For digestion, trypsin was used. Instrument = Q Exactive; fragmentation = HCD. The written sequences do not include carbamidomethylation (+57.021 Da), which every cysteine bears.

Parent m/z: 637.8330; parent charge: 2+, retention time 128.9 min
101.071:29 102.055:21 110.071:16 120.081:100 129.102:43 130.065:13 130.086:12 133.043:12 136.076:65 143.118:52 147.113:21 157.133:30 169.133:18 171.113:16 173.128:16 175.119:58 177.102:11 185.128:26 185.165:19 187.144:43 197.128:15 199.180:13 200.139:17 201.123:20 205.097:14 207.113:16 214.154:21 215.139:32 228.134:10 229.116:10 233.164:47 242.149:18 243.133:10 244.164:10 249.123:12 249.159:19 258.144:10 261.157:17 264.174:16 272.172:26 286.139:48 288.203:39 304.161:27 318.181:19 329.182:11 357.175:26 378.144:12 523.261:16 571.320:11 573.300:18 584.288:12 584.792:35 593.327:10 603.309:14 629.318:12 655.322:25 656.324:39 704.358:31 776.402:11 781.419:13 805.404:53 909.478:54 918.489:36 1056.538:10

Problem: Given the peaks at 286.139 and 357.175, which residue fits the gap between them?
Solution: For a gap of 71.036, the match is alanine (A), with residue mass 71.037.

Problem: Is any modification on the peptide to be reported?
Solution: No modification to report.

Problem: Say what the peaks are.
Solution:
y1: 175.119
y2: 304.161
y5: 603.309
y6: 704.358
y7: 805.404
y8: 918.489
b3: 286.139
b4: 357.175
a3: 258.144
a4: 329.182
prec-NH3²⁺: 629.318
E immonium: 102.055

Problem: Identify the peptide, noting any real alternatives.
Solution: GDLALTTAIDER
Estimated confidence: near certain, 98%

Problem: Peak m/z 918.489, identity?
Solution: The signal at m/z 918.489 corresponds to y8, namely the last 8 residues (LTTAIDER), charge 1+.